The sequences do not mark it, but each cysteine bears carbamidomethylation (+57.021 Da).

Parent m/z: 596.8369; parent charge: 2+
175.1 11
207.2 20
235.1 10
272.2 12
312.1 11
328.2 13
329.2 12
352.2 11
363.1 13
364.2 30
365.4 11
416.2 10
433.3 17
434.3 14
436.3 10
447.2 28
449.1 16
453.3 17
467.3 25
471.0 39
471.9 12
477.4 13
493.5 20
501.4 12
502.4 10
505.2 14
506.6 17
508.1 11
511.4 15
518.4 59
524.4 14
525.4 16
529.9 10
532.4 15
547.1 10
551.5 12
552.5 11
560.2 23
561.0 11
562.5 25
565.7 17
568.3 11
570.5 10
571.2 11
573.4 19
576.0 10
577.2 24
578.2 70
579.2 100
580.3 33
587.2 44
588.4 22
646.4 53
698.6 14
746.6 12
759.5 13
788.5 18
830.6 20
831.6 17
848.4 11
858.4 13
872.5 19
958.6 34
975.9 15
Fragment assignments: [(518.4, "y5"), (646.4, "y6"), (958.6, "y9"), (447.2, "y4"), (830.6, "y8"), (207.2, "a2"), (434.3, "b4"), (759.5, "y7"), (328.2, "y3-H2O"), (363.1, "b3"), (746.6, "b7"), (416.2, "b4-H2O"), (235.1, "b2")]
Peptide candidates: {"AYQALKATQAK": "99%"}
Mods: none
Elemental formula: C53H89N15O16
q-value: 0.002
Stretches of unproven order: A1-Y2, T8-K11

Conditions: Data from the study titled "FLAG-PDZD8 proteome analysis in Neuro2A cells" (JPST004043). Derived from Mus musculus. The study identifies proteins that bind PDZD8 in mouse Neuro2A cells. FLAG-PDZD8 complexes were purified with anti-FLAG antibody from cells stably expressing FLAG-PDZD8 or a control vector, and peptides found in the control were subtracted from those in the FLAG-PDZD8 pull-down. Conditions of this sample: strain: Neuro2A; material: anti-FLAG immunoprecipitate from whole cell extract; extract: anti-FLAG affinity purification, SDS-PAGE. Protease for the digest: trypsin. Measurements were performed with LTQ Orbitrap as the instrument. Low-resolution MS/MS; allow 0.5 m/z on fragment masses.